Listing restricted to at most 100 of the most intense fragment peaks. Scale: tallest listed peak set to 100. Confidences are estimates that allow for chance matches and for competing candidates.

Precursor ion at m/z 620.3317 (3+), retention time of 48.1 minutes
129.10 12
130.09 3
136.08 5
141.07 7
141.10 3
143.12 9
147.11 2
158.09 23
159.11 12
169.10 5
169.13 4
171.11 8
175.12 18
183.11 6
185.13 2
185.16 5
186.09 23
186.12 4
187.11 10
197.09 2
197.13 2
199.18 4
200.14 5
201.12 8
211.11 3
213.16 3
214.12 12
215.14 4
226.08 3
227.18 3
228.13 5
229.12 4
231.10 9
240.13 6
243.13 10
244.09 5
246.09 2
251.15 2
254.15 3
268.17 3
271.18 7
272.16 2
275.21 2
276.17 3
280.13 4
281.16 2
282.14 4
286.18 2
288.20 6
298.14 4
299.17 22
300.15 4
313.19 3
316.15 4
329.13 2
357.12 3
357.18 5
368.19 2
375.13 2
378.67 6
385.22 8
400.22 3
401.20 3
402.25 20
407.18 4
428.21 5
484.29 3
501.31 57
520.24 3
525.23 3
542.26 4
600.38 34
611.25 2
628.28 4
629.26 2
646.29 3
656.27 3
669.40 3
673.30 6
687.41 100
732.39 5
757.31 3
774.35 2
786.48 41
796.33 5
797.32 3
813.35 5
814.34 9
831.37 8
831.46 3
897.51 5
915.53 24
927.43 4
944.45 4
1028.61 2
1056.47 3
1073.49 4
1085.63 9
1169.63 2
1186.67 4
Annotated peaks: 175.12 y1+ +R | 288.20 y2+ +I | 402.25 y3+ +N | 501.31 y4+ +V | 600.38 y5+ +V | 687.41 y6+ +S | 786.48 y7+ +V | 915.53 y8+ +E | 1028.61 y9+ +L | 1085.63 y10+ +G | 1186.67 y11+ +T | 186.09 b2+ +NA | 299.17 b3+ +I | 428.21 b4+ +E | 542.26 b5+ +N | 673.30 b6+ +M | 774.35 b7+ +T | 831.37 b8+ +G | 944.45 b9+ +L | 1073.49 b10+ +E | 385.22 y3-NH3+ | 484.29 y4-NH3+ | 669.40 y6-H2O+ | 897.51 y8-H2O+ | 281.16 b3-H2O+ | 282.14 b3-NH3+ | 525.23 b5-NH3+ | 656.27 b6-NH3+ | 757.31 b7-NH3+ | 813.35 b8-H2O+ | 814.34 b8-NH3+ | 927.43 b9-NH3+ | 1056.47 b10-NH3+ | 158.09 a2+ | 271.18 a3+ | 400.22 a4+ | 143.12 int GL-CO | 159.11 int VS-CO | 169.10 int VS-H2O | 171.11 int GL | 185.13 int AI | 186.12 int VN-CO | 187.11 int VS | 200.14 int NI-CO | 201.12 int EV-CO | 211.11 int EV-H2O | 214.12 int VN | 215.14 int IE-CO | 226.08 int EN-H2O | 228.13 int NI | 229.12 int EV | 243.13 int IE | 244.09 int EN | 246.09 int NM | 254.15 int TGL-H2O | 268.17 int VSV-H2O | 272.16 int TGL | 286.18 int VSV | 298.14 int EVS-H2O | 300.15 int GLE | 313.19 int VVN | 316.15 int EVS | 357.12 int ENM-H2O | 357.18 int IEN | 375.13 int ENM | 401.20 int TGLE
Proposed peptides: {"NAIENMTGLEVSVVNIR": "high, 99%"}
Modified residues: none
Calculated mass: 1857.9618 Da
Precursor error: +6.1 ppm
Cleavages seen: 15 of 16
Stretches of unproven order: N1-A2

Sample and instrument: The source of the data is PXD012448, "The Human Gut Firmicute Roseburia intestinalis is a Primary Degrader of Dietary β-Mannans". The sample is from Roseburia intestinalis L1-82. The sample: strain: L1-82; genome: PRJNA30005; medium: YCFA with 0.5% glucose; time: mid-exponential phase. Digestion: trypsin. Acquisition: HCD on Q Exactive.